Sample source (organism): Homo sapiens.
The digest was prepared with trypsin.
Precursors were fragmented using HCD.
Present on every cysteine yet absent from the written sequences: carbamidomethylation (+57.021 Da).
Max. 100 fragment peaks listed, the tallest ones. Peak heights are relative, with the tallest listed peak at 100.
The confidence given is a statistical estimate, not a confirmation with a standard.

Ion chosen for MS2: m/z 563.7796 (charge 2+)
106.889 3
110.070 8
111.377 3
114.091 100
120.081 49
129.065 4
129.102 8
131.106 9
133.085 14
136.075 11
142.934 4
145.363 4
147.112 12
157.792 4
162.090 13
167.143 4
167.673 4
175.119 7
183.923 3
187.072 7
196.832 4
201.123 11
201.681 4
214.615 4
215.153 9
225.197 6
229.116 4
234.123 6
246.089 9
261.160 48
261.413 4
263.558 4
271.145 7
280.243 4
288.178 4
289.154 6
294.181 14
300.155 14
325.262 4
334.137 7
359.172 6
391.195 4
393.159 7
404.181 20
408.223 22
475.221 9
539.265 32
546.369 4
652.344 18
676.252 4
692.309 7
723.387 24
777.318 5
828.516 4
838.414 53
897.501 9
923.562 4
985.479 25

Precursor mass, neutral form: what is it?
1125.545 Da, from (m/z − 1.00728) × 2.

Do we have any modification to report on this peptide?
Yes. What should be reported: acetylation on the N-terminus.

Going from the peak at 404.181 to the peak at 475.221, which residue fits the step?
With a residue mass of 71.037, alanine (A) matches the gap of 71.040.

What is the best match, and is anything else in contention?
  [Acetyl]-VFDAIMNFK [fairly high, 90%]

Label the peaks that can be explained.
147.112 (y1); 294.181 (y2); 408.223 (y3); 539.265 (y4); 652.344 (y5); 723.387 (y6); 838.414 (y7); 985.479 (y8); 289.154 (b2); 404.181 (b3); 475.221 (b4); 129.102 (y1-H2O); 391.195 (y3-NH3); 271.145 (b2-H2O); 114.091 (a1); 261.160 (a2); 187.072 (internal DA); 246.089 (internal MN); 300.155 (internal DAI); 334.137 (internal FDA); 359.172 (internal IMN); 393.159 (internal MNF); 120.081 (F immonium)

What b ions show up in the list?
b2, b3 and b4.